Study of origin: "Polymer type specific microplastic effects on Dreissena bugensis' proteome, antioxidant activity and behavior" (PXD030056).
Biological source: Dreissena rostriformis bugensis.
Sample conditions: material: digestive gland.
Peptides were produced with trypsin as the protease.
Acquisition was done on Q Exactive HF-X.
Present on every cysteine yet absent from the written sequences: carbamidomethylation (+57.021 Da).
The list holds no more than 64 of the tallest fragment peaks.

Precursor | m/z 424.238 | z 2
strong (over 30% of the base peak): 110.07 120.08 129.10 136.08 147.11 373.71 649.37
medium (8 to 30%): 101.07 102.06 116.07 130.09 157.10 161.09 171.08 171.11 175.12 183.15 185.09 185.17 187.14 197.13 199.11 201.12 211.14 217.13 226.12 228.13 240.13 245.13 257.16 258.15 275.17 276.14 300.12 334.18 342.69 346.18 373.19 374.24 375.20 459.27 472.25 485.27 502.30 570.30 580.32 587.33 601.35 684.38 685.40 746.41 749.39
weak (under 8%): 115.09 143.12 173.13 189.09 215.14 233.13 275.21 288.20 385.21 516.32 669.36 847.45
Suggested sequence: TPFQVQK
Estimated confidence: firm, 99%
PTMs: none | Intensity explained: 44% | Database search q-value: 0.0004 | Measured neutral mass: 846.461 Da
Peaks accounted for: 101.07 -> imm. Q; 120.08 -> imm. F; 129.10 -> y_1-H2O; 130.09 -> y_1-NH3; 147.11 -> y_1; 171.11 -> a_2; 199.11 -> b_2; 257.16 -> y_2-H2O; 258.15 -> y_2-NH3; 275.17 -> y_2; 373.19 -> internal PFQ; 373.71 -> y_6²⁺; 374.24 -> y_3; 375.20 -> internal FQV; 485.27 -> y_4-NH3; 502.30 -> y_4; 649.37 -> y_5; 746.41 -> y_6